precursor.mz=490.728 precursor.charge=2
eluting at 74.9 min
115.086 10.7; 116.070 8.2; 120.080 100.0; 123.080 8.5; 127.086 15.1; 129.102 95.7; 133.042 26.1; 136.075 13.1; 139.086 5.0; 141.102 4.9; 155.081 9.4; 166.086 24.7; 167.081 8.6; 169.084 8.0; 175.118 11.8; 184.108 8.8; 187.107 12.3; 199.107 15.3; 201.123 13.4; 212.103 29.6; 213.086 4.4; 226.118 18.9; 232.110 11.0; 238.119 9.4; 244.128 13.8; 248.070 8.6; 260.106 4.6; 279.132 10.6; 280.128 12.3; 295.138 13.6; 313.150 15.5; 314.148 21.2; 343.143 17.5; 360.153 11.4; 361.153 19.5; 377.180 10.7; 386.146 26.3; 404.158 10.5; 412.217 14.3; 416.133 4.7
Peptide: (+57.02)-VSC(+57.02)VTPNF (confidence 70%) or another sequence or form (confidence 30%)
Assignments: immonium F (120.08) | a1 (129.10) | immonium C(cam) (133.04) | y1 (166.09) | internal PN-CO (184.11) | internal TP (199.11) | internal VT (201.12) | internal PN (212.10) | b2-H2O (226.12) | internal C(+57.02)V-CO (232.11) | b2 (244.13) | internal SC(+57.02) (248.07) | internal C(+57.02)V (260.11) | y2 (280.13) | internal TPN-H2O (295.14) | internal TPN (313.15) | internal C(+57.02)VT-H2O (343.14) | y3-NH3 (360.15) | internal C(+57.02)VT (361.15) | y3 (377.18) | b3-H2O (386.15) | b3 (404.16) | internal VTPN (412.22)

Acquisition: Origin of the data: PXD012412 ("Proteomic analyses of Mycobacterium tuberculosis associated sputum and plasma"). Species listed for the study: Mycobacterium tuberculosis and Homo sapiens. Conditions of this sample: extract: FASP tryptic digest. The proteins had been digested by trypsin. Instrument used: Q Exactive. Fragmentation used: HCD.